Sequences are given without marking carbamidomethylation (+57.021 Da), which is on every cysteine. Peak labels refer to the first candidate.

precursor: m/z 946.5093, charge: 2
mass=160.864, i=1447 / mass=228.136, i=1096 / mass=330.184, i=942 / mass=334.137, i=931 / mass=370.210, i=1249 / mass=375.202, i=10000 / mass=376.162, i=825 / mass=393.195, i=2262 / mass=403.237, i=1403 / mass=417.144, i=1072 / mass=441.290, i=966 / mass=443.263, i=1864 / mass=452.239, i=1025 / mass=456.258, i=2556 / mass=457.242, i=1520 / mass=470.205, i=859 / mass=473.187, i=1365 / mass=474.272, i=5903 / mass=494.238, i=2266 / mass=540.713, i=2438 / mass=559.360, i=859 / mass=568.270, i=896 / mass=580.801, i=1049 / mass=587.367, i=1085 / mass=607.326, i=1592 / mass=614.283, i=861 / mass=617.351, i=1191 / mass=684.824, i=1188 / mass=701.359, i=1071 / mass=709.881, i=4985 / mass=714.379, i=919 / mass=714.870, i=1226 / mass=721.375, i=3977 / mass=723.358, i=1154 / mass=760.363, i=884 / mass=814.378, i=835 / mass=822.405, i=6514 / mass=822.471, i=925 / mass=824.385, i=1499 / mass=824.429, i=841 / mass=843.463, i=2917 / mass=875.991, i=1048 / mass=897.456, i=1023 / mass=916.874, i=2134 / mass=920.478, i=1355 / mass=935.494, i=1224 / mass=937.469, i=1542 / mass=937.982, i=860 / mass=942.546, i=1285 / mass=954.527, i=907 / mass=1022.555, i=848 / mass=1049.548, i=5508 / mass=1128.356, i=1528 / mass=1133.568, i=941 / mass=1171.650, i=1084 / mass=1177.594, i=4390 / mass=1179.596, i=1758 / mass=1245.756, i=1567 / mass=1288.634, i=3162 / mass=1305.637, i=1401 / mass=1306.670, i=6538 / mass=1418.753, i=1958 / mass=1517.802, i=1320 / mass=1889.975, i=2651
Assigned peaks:
393.195: y3 +MSR
494.238: y4 +T
607.326: y5 +I
721.375: y6 +N
822.405: y7 +T
935.494: y8 +L
1049.548: y9 +N
1177.594: y10 +Q
1305.637: y11 +Q
1418.753: y12 +L
709.881: y12^2+
1517.802: y13 +V
228.136: b2 +NI
375.202: b3 +F
474.272: b4 +V
587.367: b5 +L
843.463: b7 +QQ
1171.650: b10 +NLT
376.162: y3-17
580.801: y10-17^2+
1288.634: y11-17
701.359: y12-17^2+
824.429: y14-17^2+
456.258: b4-18
457.242: b4-17
559.360: a5
937.982: prec-17^2+
370.210: int LQQ
Interpretation: NIFVLQQNLTNITMSR
Probability: 99%
Chemical formula: C82H138N24O25S | Calculated monoisotopic mass: 1890.9986 Da | Bond coverage: 12 of 15 | Protein match: Exocyst complex component 4 (EXOC4, Q96A65) | Location: 873-888 | Taxon: Homo sapiens | Order not fixed by the main ion series: N1-I2, M14-R16

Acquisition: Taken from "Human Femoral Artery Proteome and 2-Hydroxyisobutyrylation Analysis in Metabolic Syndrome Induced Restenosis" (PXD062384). The specimen is from Homo sapiens. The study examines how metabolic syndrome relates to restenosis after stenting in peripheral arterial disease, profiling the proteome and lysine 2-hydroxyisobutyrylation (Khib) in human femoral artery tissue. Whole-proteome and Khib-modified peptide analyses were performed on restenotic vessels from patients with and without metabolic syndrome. Enzyme used for proteolysis: trypsin. Mass spectrometer used: timsTOF Pro. Processing: isotope clusters collapsed and converted to charge 1; other peaks left as measured.